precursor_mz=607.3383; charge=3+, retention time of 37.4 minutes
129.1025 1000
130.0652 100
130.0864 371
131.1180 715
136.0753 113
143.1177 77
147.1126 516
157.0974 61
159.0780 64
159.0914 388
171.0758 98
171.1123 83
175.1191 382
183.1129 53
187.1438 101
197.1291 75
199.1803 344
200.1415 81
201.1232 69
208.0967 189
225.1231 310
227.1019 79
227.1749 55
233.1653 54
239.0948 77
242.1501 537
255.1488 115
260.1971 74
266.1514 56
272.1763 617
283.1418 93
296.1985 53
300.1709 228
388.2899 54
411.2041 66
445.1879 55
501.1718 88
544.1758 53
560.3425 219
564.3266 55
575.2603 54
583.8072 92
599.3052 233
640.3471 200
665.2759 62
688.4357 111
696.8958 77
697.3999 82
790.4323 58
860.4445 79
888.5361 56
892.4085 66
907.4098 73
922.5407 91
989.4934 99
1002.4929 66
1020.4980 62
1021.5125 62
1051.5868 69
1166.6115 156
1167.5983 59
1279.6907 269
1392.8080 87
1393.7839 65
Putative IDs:
1. LQWLLDESFKGDKIK (very high)
Modifications: none | Chemical formula: C85H134N20O24 | Calculated monoisotopic mass: 1818.9880 Da | Precursor error: +2.8 ppm | Share of listed intensity explained: 46% | Backbone bonds with an ion: 11 of 14 | Protein match: Endoplasmic reticulum aminopeptidase 1 (ERAP1, Q9NZ08) | Residues: 814-828 | Observed mass: 1818.993 Da
Peak assignments: y1 147.11 | y2 260.20 | y3 388.29 | y5 560.34 | y6 688.44 | y8 922.54 | y9 1051.59 | y10 1166.61 | y10++ 583.81 | y11 1279.69 | y11++ 640.35 | y12++ 696.90 | b2 242.15 | y1-H2O 129.10 | y1-NH3 130.09 | b2-NH3 225.12 | b3-NH3 411.20 | W immonium 159.09 | y12++ isotope 697.40

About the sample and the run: The specimen is from Homo sapiens. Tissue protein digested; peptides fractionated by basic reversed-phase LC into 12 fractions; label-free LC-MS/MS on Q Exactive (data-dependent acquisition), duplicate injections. The peptides come from proteins digested with trypsin. The data were collected using HCD fragmentation.